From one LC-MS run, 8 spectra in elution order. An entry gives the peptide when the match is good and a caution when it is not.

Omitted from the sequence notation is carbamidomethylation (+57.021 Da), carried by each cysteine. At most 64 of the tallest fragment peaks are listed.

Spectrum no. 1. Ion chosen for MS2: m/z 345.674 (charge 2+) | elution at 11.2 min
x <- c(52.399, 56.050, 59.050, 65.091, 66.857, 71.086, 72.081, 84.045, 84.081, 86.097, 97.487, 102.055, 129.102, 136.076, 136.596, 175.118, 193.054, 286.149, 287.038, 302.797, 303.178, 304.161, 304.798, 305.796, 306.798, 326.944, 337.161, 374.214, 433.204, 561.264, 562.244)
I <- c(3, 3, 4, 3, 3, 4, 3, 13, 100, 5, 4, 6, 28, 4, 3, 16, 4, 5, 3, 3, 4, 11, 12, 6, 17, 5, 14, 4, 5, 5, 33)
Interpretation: KAASEAN
Posterior probability: 60%
Alternative assignments: -
Fragment ions: 84.08 imm(K-NH3); 562.24 y6; 337.16 parent-NH3(2+); 84.05 imm(E-H2O); 102.06 imm(E)

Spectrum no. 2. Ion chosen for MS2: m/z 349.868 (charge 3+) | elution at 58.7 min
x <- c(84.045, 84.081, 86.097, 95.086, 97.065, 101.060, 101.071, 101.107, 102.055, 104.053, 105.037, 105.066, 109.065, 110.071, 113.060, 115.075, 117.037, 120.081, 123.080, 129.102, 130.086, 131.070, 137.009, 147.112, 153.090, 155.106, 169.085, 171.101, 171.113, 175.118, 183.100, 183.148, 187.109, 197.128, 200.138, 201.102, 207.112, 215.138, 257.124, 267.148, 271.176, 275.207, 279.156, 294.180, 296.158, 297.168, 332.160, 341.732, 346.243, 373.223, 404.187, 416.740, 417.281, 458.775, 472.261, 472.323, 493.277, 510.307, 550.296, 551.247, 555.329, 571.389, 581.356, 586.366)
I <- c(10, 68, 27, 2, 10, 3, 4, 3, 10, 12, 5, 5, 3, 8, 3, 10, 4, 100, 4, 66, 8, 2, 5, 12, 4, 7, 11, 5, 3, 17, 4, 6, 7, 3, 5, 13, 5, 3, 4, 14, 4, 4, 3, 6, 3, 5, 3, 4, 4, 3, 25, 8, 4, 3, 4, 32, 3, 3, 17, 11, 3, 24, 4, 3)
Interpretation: MKELEAAKK
Posterior probability: 90%
Alternative assignments: -
Cleavages seen: 5 of 8
Fragment ions: 84.08 imm(K-NH3); 129.10 y1-H2O; 86.10 imm(L/I); 104.05 imm(M); 147.11 y1; 102.06 imm(E); 84.05 imm(E-H2O); 130.09 y1-NH3; 417.28 y4; 346.24 y3; 275.21 y2; 458.78 y8(2+); 101.11 imm(K)

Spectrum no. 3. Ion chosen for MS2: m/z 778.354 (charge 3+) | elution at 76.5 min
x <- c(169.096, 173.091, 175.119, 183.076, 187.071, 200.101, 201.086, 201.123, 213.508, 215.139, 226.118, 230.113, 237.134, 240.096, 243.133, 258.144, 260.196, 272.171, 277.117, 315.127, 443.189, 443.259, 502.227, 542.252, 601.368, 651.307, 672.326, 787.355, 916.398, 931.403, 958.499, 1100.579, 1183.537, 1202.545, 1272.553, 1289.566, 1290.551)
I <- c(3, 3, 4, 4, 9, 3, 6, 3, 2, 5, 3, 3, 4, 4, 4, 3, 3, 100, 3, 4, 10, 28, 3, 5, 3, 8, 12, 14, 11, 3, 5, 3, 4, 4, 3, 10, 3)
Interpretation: DAQQVTSNSLSGTQEDGLDDPR
Posterior probability: 99%
Alternative assignments: -
Cleavages seen: 13 of 21
Fragment ions: 272.17 y2; 787.36 y7; 672.33 y6; 916.40 y8; 443.19 b4; 1289.57 y12; 187.07 b2; 542.25 b5; 175.12 y1; 315.13 b3; 1202.55 y11; 258.14 internal-LSG; 1272.55 b13-NH3; 201.12 internal-VT; 931.40 b9; 230.11 internal-TQ; 502.23 y4; 200.10 internal-AQ

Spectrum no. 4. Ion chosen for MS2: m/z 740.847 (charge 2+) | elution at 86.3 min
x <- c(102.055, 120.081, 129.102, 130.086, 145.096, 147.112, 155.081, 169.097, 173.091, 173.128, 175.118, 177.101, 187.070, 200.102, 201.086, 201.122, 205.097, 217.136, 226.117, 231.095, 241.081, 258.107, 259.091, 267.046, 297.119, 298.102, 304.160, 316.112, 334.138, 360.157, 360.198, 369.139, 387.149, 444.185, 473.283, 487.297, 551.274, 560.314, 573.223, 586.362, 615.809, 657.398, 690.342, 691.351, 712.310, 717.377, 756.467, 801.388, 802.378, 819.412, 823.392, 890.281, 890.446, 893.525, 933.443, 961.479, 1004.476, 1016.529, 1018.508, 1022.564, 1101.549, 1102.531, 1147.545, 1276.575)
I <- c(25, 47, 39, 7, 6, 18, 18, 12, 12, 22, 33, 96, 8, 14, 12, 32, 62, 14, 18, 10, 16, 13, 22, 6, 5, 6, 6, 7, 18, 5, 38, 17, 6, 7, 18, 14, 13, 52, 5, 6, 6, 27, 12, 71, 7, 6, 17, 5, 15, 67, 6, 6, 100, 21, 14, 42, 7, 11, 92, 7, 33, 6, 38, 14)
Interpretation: GFEEGAAQMSLGQR
Posterior probability: 99%
Alternative assignments: -
Cleavages seen: 11 of 13
Fragment ions: 890.45 y8; 177.10 a2; 1018.51 y10; 691.35 y6; 819.41 y7; 205.10 b2; 560.31 y5; 120.08 imm(F); 961.48 y9; 1147.55 y11; 360.20 y3; 175.12 y1; 201.12 internal-SL; 102.06 imm(E); 259.09 internal-EE; 173.13 internal-SL-CO; 473.28 y4; 334.14 b3; 241.08 internal-EE-H2O; 802.38 y7-NH3; 200.10 internal-AQ; 1276.58 y12; 258.11 internal-EGA; 231.10 internal-EE-CO; 187.07 internal-EG; 316.11 internal-EEG; 387.15 internal-EEGA; 298.10 internal-EEG-H2O; 573.22 b6-H2O

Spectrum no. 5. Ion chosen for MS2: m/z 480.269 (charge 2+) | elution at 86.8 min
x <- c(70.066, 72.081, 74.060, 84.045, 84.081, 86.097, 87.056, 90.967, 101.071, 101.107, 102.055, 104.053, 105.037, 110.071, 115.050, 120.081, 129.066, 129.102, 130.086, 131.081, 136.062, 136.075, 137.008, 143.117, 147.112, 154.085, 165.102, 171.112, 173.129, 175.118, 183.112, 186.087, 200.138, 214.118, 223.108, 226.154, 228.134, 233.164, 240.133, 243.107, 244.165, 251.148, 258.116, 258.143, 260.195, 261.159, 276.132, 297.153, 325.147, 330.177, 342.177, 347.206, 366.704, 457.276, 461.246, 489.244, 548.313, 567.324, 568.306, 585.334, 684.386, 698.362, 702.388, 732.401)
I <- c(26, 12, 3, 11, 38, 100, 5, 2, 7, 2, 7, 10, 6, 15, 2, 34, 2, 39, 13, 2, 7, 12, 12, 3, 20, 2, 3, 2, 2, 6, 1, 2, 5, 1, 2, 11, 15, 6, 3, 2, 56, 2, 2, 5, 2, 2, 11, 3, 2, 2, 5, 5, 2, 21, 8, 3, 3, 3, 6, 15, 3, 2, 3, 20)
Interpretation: GGLFQGGVPK
Posterior probability: 99%
Alternative assignments: -
Cleavages seen: 6 of 9
Fragment ions: 86.10 imm(L/I); 244.17 y2; 129.10 y1-H2O; 84.08 imm(K-NH3); 120.08 imm(F); 70.07 imm(P); 457.28 y5; 147.11 y1; 732.40 y7; 228.13 b3; 585.33 y6; 130.09 y1-NH3; 72.08 imm(V); 84.05 imm(Q-NH3); 276.13 internal-FQ; 226.15 y2-H2O; 101.07 imm(Q); 568.31 y6-NH3; 233.16 internal-LF-CO; 200.14 a3; 87.06 a2; 342.18 internal-QGGV; 143.12 internal-GL-CO; 186.09 internal-QG; 101.11 imm(K); 261.16 internal-LF; 698.36 b8-H2O; 243.11 internal-QGG; 115.05 b2; 366.70 y7(2+); 171.11 internal-GL; 214.12 internal-GGV

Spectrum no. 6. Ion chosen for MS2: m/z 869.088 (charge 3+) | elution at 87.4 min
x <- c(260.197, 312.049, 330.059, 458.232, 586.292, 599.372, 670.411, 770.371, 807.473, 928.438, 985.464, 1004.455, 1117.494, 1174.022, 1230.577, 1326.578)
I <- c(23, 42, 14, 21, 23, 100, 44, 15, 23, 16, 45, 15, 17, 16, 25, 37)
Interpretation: EATRQPSGTGPEDTEGGQHAPELLK
Posterior probability: 90%
Alternative assignments: -
Cleavages seen: 10 of 24
Fragment ions: 599.37 y5; 985.46 b10; 670.41 y6; 1326.58 b13; 260.20 y2; 807.47 y7; 586.29 b5; 458.23 b4; 928.44 b9; 770.37 b7

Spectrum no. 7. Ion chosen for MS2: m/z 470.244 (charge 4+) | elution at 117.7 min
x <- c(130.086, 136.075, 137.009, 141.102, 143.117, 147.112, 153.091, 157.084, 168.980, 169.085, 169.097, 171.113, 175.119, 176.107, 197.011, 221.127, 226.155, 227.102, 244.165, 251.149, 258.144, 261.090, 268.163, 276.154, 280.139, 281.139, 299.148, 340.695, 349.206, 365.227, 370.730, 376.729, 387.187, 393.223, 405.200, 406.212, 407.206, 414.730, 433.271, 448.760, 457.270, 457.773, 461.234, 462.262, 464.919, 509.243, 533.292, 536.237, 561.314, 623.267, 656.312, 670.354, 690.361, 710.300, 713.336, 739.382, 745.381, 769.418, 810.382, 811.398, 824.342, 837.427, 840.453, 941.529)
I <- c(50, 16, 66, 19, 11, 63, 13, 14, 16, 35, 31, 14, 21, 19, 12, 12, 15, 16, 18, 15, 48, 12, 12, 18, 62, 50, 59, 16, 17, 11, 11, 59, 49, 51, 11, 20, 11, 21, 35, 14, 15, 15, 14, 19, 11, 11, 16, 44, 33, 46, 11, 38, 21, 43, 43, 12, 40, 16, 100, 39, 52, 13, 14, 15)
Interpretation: RKLQGNMLLNSSMEEK
Posterior probability: 99%
Alternative assignments: -
Cleavages seen: 10 of 15
Fragment ions: 147.11 y1; 824.34 y7; 130.09 y1-NH3; 387.19 y3-H2O; 258.14 y2-H2O; 623.27 y5; 536.24 y4; 710.30 y6; 414.73 b7(2+); 406.21 b7-NH3(2+); 462.26 b8-H2O(2+); 276.15 y2; 349.21 b6(2+); 340.70 b6-NH3(2+); 941.53 b8; 405.20 y3

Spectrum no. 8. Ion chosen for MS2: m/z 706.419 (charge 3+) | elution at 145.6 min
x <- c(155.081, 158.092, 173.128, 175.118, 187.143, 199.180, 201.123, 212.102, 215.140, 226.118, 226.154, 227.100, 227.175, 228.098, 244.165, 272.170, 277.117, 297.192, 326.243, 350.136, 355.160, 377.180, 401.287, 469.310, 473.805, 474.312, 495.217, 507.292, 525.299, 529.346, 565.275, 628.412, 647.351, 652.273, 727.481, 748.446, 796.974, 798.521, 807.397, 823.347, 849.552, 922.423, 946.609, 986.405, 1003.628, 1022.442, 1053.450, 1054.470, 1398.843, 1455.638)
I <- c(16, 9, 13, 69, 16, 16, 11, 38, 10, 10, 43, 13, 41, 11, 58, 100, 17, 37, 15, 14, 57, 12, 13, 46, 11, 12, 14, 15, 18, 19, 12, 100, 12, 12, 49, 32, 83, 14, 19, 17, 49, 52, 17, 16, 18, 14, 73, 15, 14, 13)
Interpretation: GPGLSLPPPIGGAGPPLGLPKPK
Posterior probability: 90%
Alternative assignments: -
Cleavages seen: 10 of 22
Fragment ions: 796.97 y17(2+); 244.17 y2; 849.55 y8; 469.31 y4; 226.15 y2-H2O; 212.10 b3; 748.45 y16(2+); 525.30 b6; 1003.63 y10; 946.61 y9; 155.08 b2; 507.29 b6-H2O; 1398.84 y15; 473.81 y9(2+); 226.12 internal-AGP

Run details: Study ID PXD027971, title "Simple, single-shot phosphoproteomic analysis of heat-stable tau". Species in the dataset: Macaca mulatta and Rattus norvegicus. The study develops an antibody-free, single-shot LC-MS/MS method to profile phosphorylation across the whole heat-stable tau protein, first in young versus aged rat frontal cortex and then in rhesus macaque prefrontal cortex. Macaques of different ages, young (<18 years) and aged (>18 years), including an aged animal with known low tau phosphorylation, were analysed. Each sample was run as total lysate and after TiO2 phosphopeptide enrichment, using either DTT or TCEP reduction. Experimental condition: material: dorsolateral prefrontal cortex; time: 28.6 years of age; age group: aged; extract: heat-stable fraction, total lysate (unenriched). Protease for the digest: trypsin. Acquired on Q Exactive.